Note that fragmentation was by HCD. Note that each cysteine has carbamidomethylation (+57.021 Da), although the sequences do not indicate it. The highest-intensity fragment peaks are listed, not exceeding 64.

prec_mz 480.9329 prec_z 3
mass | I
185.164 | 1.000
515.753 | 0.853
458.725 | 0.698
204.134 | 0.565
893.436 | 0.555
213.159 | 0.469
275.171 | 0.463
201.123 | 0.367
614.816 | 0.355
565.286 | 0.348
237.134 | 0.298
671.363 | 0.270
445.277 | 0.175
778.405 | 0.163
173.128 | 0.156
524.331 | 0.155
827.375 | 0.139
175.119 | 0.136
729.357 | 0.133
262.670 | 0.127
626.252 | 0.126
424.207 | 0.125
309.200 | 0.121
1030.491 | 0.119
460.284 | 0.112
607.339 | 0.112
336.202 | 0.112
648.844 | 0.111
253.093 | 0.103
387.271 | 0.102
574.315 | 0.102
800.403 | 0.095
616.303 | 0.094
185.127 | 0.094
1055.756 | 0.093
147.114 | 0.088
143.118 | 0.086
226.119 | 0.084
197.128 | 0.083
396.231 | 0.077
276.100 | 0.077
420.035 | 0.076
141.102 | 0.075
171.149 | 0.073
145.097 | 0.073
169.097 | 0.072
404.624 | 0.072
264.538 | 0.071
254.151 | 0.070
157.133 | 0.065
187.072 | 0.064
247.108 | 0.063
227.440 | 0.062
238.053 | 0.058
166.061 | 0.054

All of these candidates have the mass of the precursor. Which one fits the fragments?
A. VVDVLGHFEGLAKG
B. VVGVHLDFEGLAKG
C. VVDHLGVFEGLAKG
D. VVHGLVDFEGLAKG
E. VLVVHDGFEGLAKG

Option: E; peptide: VLVVHDGFEGLAKG. Count the b and y ions that match: 5 for A, 5 for B, 6 for C, 6 for D and 12 for E.

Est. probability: 0.99
Assigned peaks: 204.13 = y2; 275.17 = y3; 445.28 = y5; 574.32 = y6; 778.41 = y8; 893.44 = y9; 1030.49 = y10; 515.75 = y10^2; 565.29 = y11^2; 614.82 = y12^2; 671.36 = y13^2; 213.16 = b2; 185.16 = a2; 157.13 = int(LA-CO); 185.13 = int(LA); 187.07 = int(EG); 237.13 = int(VH); 253.09 = int(HD); 336.20 = int(VVH)